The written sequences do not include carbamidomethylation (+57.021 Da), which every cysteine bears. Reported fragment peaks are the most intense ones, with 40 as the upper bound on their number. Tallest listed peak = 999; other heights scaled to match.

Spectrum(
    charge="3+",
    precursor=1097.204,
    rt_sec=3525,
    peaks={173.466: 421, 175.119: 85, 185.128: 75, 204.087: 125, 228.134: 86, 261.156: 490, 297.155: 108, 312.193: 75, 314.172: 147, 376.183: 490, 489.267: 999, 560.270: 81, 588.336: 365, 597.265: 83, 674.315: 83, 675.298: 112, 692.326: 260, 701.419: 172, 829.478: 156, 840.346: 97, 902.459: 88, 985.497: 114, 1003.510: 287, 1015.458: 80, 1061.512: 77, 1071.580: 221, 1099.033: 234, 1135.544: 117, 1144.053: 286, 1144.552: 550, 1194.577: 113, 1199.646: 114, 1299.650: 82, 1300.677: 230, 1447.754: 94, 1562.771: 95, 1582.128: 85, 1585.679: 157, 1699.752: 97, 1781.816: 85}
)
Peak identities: 185.128 [b2]; 261.156 [y2]; 297.155 [internal PAQ]; 312.193 [internal PIT]; 314.172 [b3]; 376.183 [y3]; 489.267 [y4]; 560.270 [b5-H2O]; 588.336 [y5]; 597.265 [internal PAQAND]; 674.315 [b6-H2O]; 675.298 [b6-NH3]; 692.326 [b6]; 701.419 [y6]; 829.478 [y7]; 902.459 [b8]; 985.497 [b9-H2O]; 1003.510 [b9]; 1071.580 [y9]; 1135.544 [y20-NH3^2]; 1144.053 [y20^2]; 1144.552 [y20^2 isotope]; 1194.577 [y21^2]; 1199.646 [y10]; 1299.650 [b12]; 1300.677 [y11]; 1447.754 [y12]; 1562.771 [y13]
Sequences that fit:
  LAEYTNPITPAQANDQDFTQNQQLVLDNK: confident, 99%
PTMs: none; Formula: C142H221N39O51; Theoretical neutral mass: 3288.5899 Da; Share of listed intensity explained: 79%; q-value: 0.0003; Neutral mass: 3288.590 Da; Order not shown by the fragments: L1-A2, Y4-N6, P7-I8, P10-Q12, A13-Q16, N21-Q22, N28-K29

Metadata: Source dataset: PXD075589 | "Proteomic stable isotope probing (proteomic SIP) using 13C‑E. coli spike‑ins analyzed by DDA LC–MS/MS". Sample conditions: organism: mouse gut microbiome with Escherichia coli spike-in; material: feces peptides spiked with E. coli peptides; treatment: 13C-labeled E. coli peptide spike-in; dose: 2 atom% 13C. The protein sample was treated with trypsin for digestion. Mass spectrometer: Orbitrap Fusion. Fragmentation method: HCD.